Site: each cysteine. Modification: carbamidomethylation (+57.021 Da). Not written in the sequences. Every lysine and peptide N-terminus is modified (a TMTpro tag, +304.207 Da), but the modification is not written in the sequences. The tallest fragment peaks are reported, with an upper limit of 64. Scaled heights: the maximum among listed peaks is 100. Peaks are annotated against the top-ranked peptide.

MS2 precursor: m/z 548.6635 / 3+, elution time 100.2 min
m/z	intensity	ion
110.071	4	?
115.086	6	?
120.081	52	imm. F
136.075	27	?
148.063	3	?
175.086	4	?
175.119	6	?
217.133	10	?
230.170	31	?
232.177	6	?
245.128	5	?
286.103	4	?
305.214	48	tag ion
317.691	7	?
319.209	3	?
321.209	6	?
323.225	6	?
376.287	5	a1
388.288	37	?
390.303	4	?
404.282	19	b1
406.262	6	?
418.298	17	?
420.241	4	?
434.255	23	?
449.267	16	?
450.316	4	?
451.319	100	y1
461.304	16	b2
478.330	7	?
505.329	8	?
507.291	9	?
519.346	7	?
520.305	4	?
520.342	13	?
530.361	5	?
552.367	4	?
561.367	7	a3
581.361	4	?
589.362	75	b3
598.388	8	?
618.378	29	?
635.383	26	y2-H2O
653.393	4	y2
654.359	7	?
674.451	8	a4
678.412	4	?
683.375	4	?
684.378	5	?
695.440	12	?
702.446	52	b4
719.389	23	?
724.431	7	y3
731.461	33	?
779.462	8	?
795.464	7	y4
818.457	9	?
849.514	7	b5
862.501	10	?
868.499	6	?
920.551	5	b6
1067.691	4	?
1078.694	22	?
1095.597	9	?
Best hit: VGQIFAAW(ox)K (70%); alternatively anything else (30%)
Measured neutral mass: 1642.969 Da

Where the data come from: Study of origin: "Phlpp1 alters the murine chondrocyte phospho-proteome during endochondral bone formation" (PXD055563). Sample origin: Mus musculus. Experimental condition: material: chondrocytes; extract: total protein (unenriched); fraction: 12. The peptides come from proteins digested with trypsin. Which instrument? Orbitrap Fusion Lumos.